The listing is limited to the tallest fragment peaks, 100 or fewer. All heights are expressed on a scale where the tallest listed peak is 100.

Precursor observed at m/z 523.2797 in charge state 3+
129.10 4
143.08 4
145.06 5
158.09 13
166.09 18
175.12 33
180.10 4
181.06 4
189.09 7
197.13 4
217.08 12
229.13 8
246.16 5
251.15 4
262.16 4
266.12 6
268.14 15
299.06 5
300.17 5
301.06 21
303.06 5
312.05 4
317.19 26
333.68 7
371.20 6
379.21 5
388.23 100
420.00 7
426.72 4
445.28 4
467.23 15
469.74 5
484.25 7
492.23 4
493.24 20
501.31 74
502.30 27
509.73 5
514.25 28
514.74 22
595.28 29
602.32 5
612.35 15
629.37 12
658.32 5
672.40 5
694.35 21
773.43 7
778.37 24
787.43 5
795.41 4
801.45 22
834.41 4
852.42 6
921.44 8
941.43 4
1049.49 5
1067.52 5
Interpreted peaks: y1+ +R (175.12), y2+ +A (246.16), y3+ +A (317.19), y4+ +A (388.23), y5+ +I (501.31), y6+ +Q (629.37), y8+ +GS (773.43), b2+ +SE (217.08), b4+ +IH (467.23), b5+ +Q (595.28), b6+ +V (694.35), b7+ +T (795.41), b8+ +G (852.42), b8++ (426.72), b10+ +SQ (1067.52), y1-NH3+ (158.09), y2-NH3+ (229.13), y3-NH3+ (300.17), y4-NH3+ (371.20), y6-NH3+ (612.35), b7-NH3+ (778.37), b8-H2O+ (834.41), b9-H2O+ (921.44), b10-H2O+ (1049.49), a2+ (189.09), AA internal (143.08), GS internal (145.06), IH internal (251.15), HQ internal (266.12), IHQ internal (379.21)
Plausible peptides:
  SEIHQVTGSQIAAAR (prob. 0.99)
Modified residues: none
Calculated monoisotopic mass: 1566.8114 Da
Precursor mass error: +3.7 ppm
Taxon: Brucella abortus
Precursor neutral mass: 1566.817 Da
Stretches of unproven order: S1-E2, I3-H4

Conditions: Species sampled: Brucella abortus. Recorded for this sample: strain: 104-M; material: cells. Digestion was done with trypsin. The peptides were measured on Q Exactive.